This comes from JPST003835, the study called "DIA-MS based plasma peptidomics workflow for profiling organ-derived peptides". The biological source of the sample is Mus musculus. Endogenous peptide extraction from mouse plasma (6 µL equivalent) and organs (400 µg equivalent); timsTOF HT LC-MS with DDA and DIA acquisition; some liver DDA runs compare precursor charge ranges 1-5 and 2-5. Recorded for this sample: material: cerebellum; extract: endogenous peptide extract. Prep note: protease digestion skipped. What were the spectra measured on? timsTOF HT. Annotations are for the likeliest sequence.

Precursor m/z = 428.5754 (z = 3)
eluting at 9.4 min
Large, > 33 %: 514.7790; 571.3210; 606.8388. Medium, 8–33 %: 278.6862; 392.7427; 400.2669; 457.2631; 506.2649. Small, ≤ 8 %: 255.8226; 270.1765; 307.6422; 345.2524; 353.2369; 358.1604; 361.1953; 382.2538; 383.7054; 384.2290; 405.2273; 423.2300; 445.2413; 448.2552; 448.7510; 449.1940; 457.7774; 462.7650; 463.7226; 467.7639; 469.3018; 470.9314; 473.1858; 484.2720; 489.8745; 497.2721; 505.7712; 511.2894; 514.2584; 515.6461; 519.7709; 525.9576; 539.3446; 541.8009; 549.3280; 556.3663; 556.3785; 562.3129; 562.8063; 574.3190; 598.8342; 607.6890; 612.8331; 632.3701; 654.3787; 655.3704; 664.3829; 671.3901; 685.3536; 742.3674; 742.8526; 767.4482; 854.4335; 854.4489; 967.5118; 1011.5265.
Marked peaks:
| m/z | ion |
|---|---|
| 514.7790 | y8²⁺ |
| 571.3210 | y9²⁺ |
| 606.8388 | y10²⁺ |
| 457.2631 | y7²⁺ |
| 400.2669 | y3 |
| 392.7427 | y6²⁺ |
| 506.2649 | y8-NH3²⁺ |
| 278.6862 | y4²⁺ |
| 562.8063 | y9-NH3²⁺ |
| 448.2552 | y7-H2O²⁺ |
| 505.7712 | y8-H2O²⁺ |
| 448.7510 | y7-NH3²⁺ |
| 1011.5265 | y8-NH3 |
| 382.2538 | y3-H2O |
| 556.3663 | y4 |
| 671.3901 | y5 |
| 562.3129 | y9-H2O²⁺ |
| 539.3446 | y4-NH3 |
| 384.2290 | y6-NH3²⁺ |
| 767.4482 | y6-NH3 |
| 473.1858 | internal DEID |
| 270.1765 | y4-NH3²⁺ |
| 514.2584 | internal EIDR |
| 358.1604 | internal IDE |
ID: AAIDEIDRPKR, near certain
Mass error: +3.9 ppm
Intensity explained: 83%
Cleavages seen: 8 of 10
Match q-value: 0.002
From protein: Syndetin (Vps50, Q8CI71)
Species: Mus musculus
Precursor neutral mass: 1282.704 Da